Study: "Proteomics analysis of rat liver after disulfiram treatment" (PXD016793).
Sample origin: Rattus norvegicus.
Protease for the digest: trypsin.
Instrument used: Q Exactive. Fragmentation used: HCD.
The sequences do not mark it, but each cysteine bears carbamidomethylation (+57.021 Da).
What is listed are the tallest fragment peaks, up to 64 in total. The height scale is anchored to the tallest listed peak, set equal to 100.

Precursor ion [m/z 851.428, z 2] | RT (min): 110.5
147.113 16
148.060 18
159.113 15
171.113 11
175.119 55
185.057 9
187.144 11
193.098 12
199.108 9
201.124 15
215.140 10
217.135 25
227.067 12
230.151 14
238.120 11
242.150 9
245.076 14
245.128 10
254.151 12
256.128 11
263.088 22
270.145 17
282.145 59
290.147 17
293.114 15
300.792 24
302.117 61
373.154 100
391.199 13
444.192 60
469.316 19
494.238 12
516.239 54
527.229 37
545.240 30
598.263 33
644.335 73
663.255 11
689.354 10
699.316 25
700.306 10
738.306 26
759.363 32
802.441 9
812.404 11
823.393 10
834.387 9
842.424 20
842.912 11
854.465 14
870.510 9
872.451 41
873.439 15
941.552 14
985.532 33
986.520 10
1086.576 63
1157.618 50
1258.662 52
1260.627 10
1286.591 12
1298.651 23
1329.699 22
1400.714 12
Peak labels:
175.12  y1 +R
290.15  y2 +D
516.24  y4 +PE
644.34  y5 +K
759.36  y6 +D
872.45  y7 +L
985.53  y8 +I
1086.58  y9 +T
1157.62  y10 +A
1258.66  y11 +T
1329.70  y12 +A
302.12  b2 +(+27.99)-LC
373.15  b3 +A
444.19  b4 +A
545.24  b5 +T
527.23  b5-18
598.26  b6-18
699.32  b7-18
812.40  b8-18
842.42  prec-18^2+
842.91  prec-17^2+
187.14  internal TI-28
215.14  internal TI
227.07  internal ED-18
245.08  internal ED
Match: (+27.99)-LCAATATILDKPEDR
Confidence in the match: fairly high, 90%
Lower-ranked matches: n/a
PTMs: formylation on the N-terminus
Share of listed intensity explained: 61%
From protein: D-dopachrome decarboxylase (Ddt, P80254)
Position in protein: 23-37
Neutral mass: 1700.841 Da